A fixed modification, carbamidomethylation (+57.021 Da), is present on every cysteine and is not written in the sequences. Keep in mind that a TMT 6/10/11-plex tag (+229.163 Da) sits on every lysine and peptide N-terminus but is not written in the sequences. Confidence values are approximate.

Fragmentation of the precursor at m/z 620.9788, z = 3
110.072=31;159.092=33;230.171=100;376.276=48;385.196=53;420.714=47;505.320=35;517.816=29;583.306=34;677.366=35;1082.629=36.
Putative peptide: HSEWAMNVGDEK (almost certain)
PTMs: only the fixed ones | Elemental formula: C75[13C]8H127N19[15N]2O25S | Cleavages seen: 6 of 11 | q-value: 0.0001 | Source protein: Catechol O-methyltransferase A (comta, F4ZGF2) | Taxon: Danio rerio | Observed mass: 1859.915 Da | Order taken from the database: H1-E3, M6-V8, G9-D10
Labelled peaks: immonium H = 110.072, immonium W = 159.092, cleaved tag = 230.171, y1 = 376.276, b4^2 = 385.196, b5^2 = 420.714, y2 = 505.320, b3 = 583.306, y4 = 677.366

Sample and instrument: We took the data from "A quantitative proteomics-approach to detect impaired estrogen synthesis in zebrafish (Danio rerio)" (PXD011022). The origin of the sample is Danio rerio. Zebrafish were exposed for 21 days to the aromatase inhibitor fadrozole at 0, 0.1, 1 and 10 µg/L in a fish short-term reproduction assay to link aromatase inhibition with reproductive effects. Liver and gonad proteomes of each sex were quantified by TMT-6plex, with the dose groups and replicates pooled into one multiplexed run per tissue. The sample: material: liver; time: 21 days exposure. Digested with trypsin. MS/MS acquired on Q Exactive.